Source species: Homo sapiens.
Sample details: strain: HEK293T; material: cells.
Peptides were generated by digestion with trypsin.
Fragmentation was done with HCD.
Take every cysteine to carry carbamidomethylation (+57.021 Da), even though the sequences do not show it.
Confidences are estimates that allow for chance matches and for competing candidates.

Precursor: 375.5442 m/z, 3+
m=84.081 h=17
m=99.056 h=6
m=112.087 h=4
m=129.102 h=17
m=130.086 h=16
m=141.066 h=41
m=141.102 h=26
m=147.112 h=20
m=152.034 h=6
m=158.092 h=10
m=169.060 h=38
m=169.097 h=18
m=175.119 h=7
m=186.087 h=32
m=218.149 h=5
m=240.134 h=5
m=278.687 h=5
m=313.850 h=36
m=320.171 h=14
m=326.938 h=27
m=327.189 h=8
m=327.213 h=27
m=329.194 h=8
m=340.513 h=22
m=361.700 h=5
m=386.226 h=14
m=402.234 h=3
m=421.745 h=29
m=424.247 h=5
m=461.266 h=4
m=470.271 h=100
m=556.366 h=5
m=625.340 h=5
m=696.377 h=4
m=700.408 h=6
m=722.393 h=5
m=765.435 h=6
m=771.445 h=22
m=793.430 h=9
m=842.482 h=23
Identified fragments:
| m/z | ion |
|---|---|
| 147.112 | y1 |
| 218.149 | y2 |
| 402.234 | y4 |
| 700.408 | y7 |
| 771.445 | y8 |
| 386.226 | y8(2+) |
| 842.482 | y9 |
| 421.745 | y9(2+) |
| 470.271 | y10(2+) |
| 313.850 | y10(3+) |
| 186.087 | b2 |
| 129.102 | y1-H2O |
| 130.086 | y1-NH3 |
| 461.266 | y10-H2O(2+) |
| 169.060 | b2-NH3 |
| 158.092 | a2 |
| 141.102 | internal-PA-CO |
| 169.097 | internal-PA |
| 240.134 | internal-PAA |
| 84.081 | imm. K-NH3 |
| 112.087 | imm. R-NH3 |
Best hit: ANPAAARAPSAK
ID confidence: 99%
Not ruled out: -
Theoretical neutral mass: 1123.6098 Da | Backbone bonds with an ion: 7 of 11 | From protein: Treacle protein (TCOF1, Q13428) | Location: 792-803 | Species: Homo sapiens | Measured neutral mass: 1123.611 Da